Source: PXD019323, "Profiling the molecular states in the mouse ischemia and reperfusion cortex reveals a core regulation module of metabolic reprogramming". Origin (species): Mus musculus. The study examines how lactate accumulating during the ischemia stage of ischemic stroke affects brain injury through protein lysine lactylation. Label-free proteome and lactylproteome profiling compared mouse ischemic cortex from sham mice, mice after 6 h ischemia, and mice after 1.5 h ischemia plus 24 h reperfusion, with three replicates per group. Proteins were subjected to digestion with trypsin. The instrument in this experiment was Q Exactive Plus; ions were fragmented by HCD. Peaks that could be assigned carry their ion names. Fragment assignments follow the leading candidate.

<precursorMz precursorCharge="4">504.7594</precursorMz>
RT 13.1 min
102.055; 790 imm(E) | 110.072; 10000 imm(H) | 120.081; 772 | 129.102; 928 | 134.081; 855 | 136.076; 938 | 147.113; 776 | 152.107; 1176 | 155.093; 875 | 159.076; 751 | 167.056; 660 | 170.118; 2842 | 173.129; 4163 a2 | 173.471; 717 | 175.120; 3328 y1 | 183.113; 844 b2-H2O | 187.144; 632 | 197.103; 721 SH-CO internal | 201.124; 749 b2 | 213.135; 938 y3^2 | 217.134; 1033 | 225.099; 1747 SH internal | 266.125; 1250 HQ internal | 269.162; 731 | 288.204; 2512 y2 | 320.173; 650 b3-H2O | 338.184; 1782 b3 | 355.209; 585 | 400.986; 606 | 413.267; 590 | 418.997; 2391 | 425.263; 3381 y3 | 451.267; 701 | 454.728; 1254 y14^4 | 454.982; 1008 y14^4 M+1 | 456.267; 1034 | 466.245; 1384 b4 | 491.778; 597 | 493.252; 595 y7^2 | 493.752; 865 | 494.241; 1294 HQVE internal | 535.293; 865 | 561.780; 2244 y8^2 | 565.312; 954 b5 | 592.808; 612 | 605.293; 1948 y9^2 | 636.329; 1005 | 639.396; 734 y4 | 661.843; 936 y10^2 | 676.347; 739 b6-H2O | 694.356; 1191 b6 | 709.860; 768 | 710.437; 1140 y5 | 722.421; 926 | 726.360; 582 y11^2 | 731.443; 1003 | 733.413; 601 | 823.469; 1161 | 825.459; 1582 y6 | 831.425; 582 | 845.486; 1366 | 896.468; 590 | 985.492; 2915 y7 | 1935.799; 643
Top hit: SLHQVEISHC(+57.02)DAK(+86.04)HIR
Estimated probability: 0.90
Modifications: carbamidomethylation on C10 and hydroxyisobutyrylation on K13 | Molecular formula: C85H138N28O27S | Theoretical neutral mass: 2015.0007 Da | Error: +3.9 ppm | Backbone bonds with an ion: 14 of 15 | Protein match: Nischarin (Nisch, Q80TM9) | Location: 219-234 | Protein's organism: Mus musculus | Observed mass: 2015.008 Da